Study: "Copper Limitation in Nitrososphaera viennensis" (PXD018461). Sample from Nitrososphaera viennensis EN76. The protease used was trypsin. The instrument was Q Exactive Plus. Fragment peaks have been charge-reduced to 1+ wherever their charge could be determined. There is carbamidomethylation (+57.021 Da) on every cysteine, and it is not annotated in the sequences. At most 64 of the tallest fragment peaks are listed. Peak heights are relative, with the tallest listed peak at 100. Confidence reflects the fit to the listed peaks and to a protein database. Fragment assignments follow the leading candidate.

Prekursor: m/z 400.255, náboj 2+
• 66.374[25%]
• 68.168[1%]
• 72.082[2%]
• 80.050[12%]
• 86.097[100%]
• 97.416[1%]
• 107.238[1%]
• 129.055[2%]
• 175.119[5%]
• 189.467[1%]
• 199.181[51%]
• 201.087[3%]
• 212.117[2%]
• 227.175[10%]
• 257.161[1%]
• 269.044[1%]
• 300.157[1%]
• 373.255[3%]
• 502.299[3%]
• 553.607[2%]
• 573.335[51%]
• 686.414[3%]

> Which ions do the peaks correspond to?
- 175.119: y1 +R
- 373.255: y3 +VV
- 502.299: y4 +E
- 573.335: y5 +A
- 686.414: y6 +I
- 227.175: b2 +LI
- 257.161: y2-NH3
- 199.181: a2
- 201.087: int(AE)
- 300.157: int(AEV)
- 72.082: imm. V
- 86.097: imm. L/I

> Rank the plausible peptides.
LIAEVVR - high, 99%

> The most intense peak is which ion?
m/z 86.097 is imm. L/I: the immonium ion of leucine or isoleucine.

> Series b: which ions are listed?
b2.

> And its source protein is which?
Archaeal thermosome (thsA, A0A060HVX6), residues 38 to 44.